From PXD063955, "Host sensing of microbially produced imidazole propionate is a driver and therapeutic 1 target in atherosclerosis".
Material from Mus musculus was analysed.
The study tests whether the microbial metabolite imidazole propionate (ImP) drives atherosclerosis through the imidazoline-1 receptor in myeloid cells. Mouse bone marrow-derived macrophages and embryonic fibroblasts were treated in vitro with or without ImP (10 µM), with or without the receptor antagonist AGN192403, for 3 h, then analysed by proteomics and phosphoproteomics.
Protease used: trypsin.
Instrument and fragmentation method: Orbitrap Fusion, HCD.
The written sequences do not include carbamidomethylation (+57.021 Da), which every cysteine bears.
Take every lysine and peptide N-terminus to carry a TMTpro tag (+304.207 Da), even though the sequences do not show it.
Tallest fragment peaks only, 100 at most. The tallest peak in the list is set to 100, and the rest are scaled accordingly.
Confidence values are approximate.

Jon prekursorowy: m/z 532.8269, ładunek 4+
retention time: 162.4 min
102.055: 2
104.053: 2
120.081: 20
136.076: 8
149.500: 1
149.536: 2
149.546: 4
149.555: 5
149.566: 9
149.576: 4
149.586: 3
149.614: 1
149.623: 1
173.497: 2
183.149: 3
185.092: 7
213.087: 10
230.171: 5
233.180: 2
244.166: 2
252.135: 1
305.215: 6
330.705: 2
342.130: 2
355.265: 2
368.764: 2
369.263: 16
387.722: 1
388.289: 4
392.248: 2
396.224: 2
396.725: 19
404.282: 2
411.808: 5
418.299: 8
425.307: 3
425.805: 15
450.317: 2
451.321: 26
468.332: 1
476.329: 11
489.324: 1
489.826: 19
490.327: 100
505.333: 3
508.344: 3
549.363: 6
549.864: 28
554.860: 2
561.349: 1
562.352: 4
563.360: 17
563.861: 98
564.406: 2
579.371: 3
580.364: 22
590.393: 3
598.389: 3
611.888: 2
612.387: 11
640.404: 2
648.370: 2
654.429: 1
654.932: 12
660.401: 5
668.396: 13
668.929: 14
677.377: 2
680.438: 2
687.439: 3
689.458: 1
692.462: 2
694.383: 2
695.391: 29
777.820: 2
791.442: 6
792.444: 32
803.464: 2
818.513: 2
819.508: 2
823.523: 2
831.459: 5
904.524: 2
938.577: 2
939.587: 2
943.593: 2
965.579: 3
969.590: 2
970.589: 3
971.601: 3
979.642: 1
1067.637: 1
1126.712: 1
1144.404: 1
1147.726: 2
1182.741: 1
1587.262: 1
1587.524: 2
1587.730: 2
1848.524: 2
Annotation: y1 = 451.321, y2 = 580.364, y3 = 695.391, y4 = 792.444, y4++ = 396.725, b1++ = 369.263, b2++ = 425.805, b3 = 979.642, b3++ = 490.327, b4 = 1126.712, b4++ = 563.861, b5++ = 612.387, b6++ = 668.929, y2-H2O = 562.352, y3-H2O = 677.377, y4-H2O++ = 387.722, b4-H2O++ = 554.860, internal PD-CO = 185.092, internal PD = 213.087, internal PDE = 342.130, imm. E = 102.055, imm. F = 120.081, cleaved tag = 305.215
Candidate: KIEFPLPDEK - 99%
Modified residues: only the fixed ones; Elemental formula: C81[13C]21H165N15[15N]6O26; Calculated mass: 2127.2761 Da; Error: +1.1 ppm; Share of listed intensity explained: 61%; Backbone bonds with an ion: 9 of 9; Species: Mus musculus; Order not fixed by the main ion series: none